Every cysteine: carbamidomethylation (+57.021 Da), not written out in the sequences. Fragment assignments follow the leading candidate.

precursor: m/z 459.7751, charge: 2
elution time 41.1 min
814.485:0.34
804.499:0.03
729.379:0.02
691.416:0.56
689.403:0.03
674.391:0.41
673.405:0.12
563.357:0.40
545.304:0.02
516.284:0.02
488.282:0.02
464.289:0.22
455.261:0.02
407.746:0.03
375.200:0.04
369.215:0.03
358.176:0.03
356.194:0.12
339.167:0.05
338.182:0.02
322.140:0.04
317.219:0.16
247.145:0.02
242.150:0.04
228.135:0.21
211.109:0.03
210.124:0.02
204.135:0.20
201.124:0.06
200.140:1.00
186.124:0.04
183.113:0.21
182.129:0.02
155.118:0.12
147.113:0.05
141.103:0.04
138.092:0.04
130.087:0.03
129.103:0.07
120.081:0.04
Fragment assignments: 200.140 [a2], 691.416 [y6], 674.391 [y6-NH3], 563.357 [y5], 464.289 [y4], 228.135 [b2], 204.135 [y2], 317.219 [y3], 356.194 [b3], 129.103 [y1-H2O], 339.167 [b3-NH3], 147.113 [y1], 186.124 [y2-H2O], 242.150 [internal LQ], 120.081 [immonium F], 211.109 [b2-NH3], 804.499 [y7], 130.087 [y1-NH3], 247.145 [internal VF], 455.261 [b4], 210.124 [b2-H2O], 338.182 [b3-H2O]
Likeliest peptide: NLQVFLGK
ID confidence: confident
Lower-ranked matches: -
Molecular formula: C43H71N11O11
Monoisotopic mass: 917.5335 Da
Error: +2.4 ppm
Explained intensity: 75%
Bond coverage: 7 of 7
Residues the ladder does not order: none

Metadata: The sample comes from Homo sapiens. Ion dissociation was performed by HCD.